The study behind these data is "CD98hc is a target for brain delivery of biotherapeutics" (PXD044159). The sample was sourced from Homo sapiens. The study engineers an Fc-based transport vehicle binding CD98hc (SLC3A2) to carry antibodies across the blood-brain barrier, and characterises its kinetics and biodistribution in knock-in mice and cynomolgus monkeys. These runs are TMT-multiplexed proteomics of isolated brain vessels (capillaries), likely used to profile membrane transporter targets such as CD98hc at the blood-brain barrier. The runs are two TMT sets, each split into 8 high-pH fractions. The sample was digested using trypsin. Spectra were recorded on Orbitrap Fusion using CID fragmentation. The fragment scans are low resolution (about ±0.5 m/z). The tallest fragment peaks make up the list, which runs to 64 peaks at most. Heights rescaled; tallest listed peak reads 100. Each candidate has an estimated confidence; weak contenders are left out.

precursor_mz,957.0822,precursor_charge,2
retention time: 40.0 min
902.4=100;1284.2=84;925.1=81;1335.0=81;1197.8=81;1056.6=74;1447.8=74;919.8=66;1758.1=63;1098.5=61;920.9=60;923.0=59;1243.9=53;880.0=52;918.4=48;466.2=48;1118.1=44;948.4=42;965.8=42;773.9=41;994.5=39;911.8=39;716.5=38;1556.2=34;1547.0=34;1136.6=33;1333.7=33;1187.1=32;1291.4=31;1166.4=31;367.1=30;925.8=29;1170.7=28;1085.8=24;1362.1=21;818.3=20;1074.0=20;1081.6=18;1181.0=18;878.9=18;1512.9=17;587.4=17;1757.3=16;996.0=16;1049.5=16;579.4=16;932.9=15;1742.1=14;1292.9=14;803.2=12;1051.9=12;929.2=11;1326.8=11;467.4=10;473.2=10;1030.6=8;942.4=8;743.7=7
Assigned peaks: 367.1 (b1), 466.2 (b2), 473.2 (y2-NH3), 579.4 (b3), 587.4 (y3), 716.5 (b4), 743.7 (y4), 773.9 (y11++), 948.4 (prec-H2O++), 1056.6 (b7), 1081.6 (y7-NH3), 1098.5 (y7), 1170.7 (b8), 1197.8 (y8), 1326.8 (b9), 1335.0 (y9), 1447.8 (y10), 1547.0 (y11)
Suggested sequence: [TMT6plex]-HVLHVQLNRPNK[TMT6plex] (prob. 99%)
Elemental formula: C80[13C]8H147N25[15N]2O20
Monoisotopic mass: 1912.1525 Da
Explained intensity: 35%
Bond coverage: 8 of 11
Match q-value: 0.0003